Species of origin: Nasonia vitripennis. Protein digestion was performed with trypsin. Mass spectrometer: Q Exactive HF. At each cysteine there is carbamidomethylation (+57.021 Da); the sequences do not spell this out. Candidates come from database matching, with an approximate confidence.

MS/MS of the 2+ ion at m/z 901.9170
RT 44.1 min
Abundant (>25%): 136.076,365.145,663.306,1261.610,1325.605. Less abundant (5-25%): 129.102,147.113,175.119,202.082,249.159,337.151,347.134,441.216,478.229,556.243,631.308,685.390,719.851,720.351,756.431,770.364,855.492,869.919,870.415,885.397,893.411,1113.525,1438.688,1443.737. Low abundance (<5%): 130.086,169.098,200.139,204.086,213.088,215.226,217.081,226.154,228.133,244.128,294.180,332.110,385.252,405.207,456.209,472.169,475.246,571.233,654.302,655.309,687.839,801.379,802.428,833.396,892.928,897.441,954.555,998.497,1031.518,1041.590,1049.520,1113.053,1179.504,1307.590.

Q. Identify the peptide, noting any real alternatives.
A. NSYIPDDKSQVDM(ox)FK - near certain, 99%

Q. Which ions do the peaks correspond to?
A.
129.102: y1-H2O
130.086: y1-NH3
136.076: Imm-Y
147.113: y1
200.139: int(QV-CO)
202.082: b2
213.088: int(PD)
228.133: int(QV)
244.128: int(DK)
294.180: y2
337.151: a3
347.134: b3-H2O
365.145: b3
441.216: y3
456.209: int(PDDK)
478.229: b4
556.243: y4
631.308: y11-CH4SO++
654.302: y11-H2O++
655.309: y5
663.306: y11++
719.851: y12++
720.351: y12++ isotope
801.379: y13++
869.919: p-CH4SO++
870.415: p-CH4SO++ isotope
893.411: p-NH3++
998.497: y8
1049.520: y9-CH4SO
1113.525: y9
1261.610: y11-CH4SO
1307.590: y11-H2O
1325.605: y11
1438.688: y12

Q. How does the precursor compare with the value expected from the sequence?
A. +0.1 ppm, based on a calculated m/z of 901.9169.

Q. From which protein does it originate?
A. Uncharacterized protein (100114362, A0A7M7H0Y5), residues 82 to 96.

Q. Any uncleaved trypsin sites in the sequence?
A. It contains 1, located after K8.

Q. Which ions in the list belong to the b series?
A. b2, b3 and b4.